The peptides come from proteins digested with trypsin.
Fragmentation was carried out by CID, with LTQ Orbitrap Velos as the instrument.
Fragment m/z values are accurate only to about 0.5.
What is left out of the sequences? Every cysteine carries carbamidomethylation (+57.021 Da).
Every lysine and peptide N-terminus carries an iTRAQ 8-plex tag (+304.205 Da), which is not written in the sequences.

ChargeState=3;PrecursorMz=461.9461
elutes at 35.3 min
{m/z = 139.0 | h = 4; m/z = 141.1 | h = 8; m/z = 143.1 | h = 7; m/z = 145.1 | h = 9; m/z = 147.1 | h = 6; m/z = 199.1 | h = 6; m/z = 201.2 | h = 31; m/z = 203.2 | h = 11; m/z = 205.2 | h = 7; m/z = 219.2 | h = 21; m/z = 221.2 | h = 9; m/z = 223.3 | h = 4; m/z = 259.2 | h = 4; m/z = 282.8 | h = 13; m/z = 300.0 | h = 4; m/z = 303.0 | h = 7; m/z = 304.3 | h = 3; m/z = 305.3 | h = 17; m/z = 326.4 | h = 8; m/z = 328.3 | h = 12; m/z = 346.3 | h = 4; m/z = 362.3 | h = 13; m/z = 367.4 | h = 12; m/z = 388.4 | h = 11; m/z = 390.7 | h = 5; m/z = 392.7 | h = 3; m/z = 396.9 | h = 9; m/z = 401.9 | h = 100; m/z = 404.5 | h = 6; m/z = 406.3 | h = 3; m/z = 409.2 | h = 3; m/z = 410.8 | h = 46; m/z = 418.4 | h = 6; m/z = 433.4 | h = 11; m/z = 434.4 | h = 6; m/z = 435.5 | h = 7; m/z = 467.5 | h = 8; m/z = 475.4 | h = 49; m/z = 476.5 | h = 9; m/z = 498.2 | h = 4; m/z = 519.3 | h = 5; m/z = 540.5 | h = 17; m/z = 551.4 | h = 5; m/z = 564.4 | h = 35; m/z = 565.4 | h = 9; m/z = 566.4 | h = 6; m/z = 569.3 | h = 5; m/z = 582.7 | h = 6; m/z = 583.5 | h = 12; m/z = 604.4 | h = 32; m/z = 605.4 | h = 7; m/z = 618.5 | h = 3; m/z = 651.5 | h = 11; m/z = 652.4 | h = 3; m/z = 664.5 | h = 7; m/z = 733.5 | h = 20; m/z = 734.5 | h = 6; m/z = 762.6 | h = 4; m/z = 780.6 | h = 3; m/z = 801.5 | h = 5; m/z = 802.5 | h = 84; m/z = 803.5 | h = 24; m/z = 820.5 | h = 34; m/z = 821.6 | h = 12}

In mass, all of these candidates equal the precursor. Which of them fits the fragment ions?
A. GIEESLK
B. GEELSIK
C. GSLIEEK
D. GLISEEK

The answer is GIEESLK, option A. Matched b and y ions per candidate: 11 for A, 7 for B, 1 for C and 2 for D.

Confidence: confident
Fragment assignments: y_2 2+ at 282.8 | y_3 2+ at 326.4 | b_1 at 362.3 | b_4 2+ at 367.4 | b_5-H2O 2+ at 401.9 | b_5 2+ at 410.8 | y_1-H2O at 433.4 | b_6 2+ at 467.5 | b_2 at 475.4 | b_2 isotope at 476.5 | y_2 at 564.4 | y_2 isotope at 565.4 | b_3 at 604.4 | b_3 isotope at 605.4 | y_3 at 651.5 | y_3 isotope at 652.4 | b_4 at 733.5 | b_4 isotope at 734.5 | y_4-H2O at 762.6 | y_4 at 780.6 | b_5-H2O at 802.5 | b_5-H2O isotope at 803.5 | b_5 at 820.5 | b_5 isotope at 821.6